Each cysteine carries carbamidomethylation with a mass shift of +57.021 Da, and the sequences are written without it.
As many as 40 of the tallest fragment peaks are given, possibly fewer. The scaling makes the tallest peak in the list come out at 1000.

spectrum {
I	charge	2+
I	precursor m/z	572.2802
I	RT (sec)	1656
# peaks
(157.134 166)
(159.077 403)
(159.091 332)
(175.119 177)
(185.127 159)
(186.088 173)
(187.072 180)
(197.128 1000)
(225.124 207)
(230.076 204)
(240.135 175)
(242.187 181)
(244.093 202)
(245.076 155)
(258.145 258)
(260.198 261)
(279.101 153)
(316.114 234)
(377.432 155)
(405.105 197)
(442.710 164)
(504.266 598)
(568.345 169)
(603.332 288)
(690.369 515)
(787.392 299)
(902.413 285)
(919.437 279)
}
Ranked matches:
1. (pyro)-QIDNSVDELK - 99%
Calculated mass: 1142.5455 Da; Precursor mass error: +0.3 ppm; Bonds covered: 5 of 9; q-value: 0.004; Neutral mass: 1142.546 Da; Order not fixed by the main ion series: Q1-I2, D3-N4, D7-E8, L9-K10
Explained peaks: 260.20 -> y2 | 504.27 -> y4 | 603.33 -> y5 | 690.37 -> y6 | 919.44 -> y8 | 225.12 -> b2 | 242.19 -> y2-H2O | 787.39 -> y7-NH3 | 902.41 -> y8-NH3 | 197.13 -> a2 | 230.08 -> DN internal | 245.08 -> DE internal

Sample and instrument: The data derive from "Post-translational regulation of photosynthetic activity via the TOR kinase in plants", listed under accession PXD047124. The sample was prepared from Nicotiana benthamiana. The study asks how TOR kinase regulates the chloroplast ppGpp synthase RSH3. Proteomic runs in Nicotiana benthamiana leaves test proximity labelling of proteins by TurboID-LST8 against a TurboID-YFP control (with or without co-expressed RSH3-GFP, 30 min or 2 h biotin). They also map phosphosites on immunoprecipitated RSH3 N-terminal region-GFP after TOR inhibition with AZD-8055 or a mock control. The sample: material: leaf; treatment: biotin labelling; extract: streptavidin enrichment of biotinylated proteins. Protein digestion was performed with trypsin. Instrument = Q Exactive; fragmentation = HCD.